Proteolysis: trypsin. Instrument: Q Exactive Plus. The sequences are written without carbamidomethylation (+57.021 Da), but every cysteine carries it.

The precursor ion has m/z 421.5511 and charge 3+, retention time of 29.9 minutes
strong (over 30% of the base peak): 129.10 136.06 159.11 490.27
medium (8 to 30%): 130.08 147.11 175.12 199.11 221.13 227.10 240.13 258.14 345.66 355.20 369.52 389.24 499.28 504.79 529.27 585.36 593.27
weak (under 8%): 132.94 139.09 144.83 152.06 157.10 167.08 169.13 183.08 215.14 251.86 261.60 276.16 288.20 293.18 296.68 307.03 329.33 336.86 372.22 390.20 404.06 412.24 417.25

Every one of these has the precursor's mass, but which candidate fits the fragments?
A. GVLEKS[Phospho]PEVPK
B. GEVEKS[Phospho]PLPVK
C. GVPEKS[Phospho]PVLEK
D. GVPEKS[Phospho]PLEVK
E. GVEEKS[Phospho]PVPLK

The answer is C, GVPEKS[Phospho]PVLEK. In terms of matched b and y ions, the counts are 2 for A, 1 for B, 6 for C, 4 for D and 2 for E.

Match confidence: almost certain, 99%
Peak annotations: 129.10: a2, 139.09: b2-H2O, 147.11: y1, 157.10: b2, 258.14: y2-H2O, 276.16: y2, 293.18: y5^2+, 355.20: PEK internal, 369.52: y9^3+, 389.24: y3, 504.79: y9-H3PO4^2+, 585.36: y5